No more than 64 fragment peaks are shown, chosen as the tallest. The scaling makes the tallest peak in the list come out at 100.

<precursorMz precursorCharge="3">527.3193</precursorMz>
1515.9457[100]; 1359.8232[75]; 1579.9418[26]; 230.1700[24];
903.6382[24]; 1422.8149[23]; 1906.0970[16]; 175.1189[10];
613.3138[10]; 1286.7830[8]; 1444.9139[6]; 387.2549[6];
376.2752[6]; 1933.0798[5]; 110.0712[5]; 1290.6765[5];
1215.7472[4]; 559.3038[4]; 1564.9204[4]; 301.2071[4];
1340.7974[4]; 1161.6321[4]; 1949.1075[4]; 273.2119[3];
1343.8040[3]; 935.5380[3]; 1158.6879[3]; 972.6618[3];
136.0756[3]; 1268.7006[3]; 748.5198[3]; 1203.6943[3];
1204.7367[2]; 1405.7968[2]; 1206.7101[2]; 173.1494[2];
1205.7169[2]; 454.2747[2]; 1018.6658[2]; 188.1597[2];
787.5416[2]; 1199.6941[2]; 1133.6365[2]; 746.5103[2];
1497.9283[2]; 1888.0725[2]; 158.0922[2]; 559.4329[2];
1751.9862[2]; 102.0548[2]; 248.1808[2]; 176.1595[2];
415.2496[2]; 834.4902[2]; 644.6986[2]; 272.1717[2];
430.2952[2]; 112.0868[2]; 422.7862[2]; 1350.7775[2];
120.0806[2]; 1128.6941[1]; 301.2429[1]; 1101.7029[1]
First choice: [+229.1629]-ANM[+15.9949]DGLK[+229.1629]K[+229.1629] (0.90)
Modifications: a TMT 6/10/11-plex tag on the N-terminus, oxidation on M3, a TMT 6/10/11-plex tag on K7 and a TMT 6/10/11-plex tag on K8
Molecular formula: C60[13C]12H125N14[15N]3O19S
Calculated monoisotopic mass: 1578.9372 Da
Cleavages seen: 5 of 7
Species: Homo sapiens
Measured neutral mass: 1578.936 Da
Order not fixed by the main ion series: G5-K7
Fragment ions:
230.1700	cleaved tag
273.2119	a1
301.2071	b1
376.2752	y1
387.2549	a2
415.2496	b2
613.3138	b4-CH4SO
903.6382	y4
1018.6658	y5
1101.7029	y6-CH4SO
1215.7472	y7-CH4SO
1579.9418	parent

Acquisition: Species sampled: Homo sapiens. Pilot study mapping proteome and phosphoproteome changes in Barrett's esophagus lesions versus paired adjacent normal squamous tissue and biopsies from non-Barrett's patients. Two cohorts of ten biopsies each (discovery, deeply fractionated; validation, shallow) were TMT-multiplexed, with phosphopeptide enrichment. Recorded for this sample: material: esophageal biopsy; multiplexed: Barrett's esophagus, paired adjacent normal and non-Barrett's control biopsies. The digest was prepared with trypsin. Instrument = Q Exactive HF-X. Fragment peaks have been charge-reduced to 1+ wherever their charge could be determined.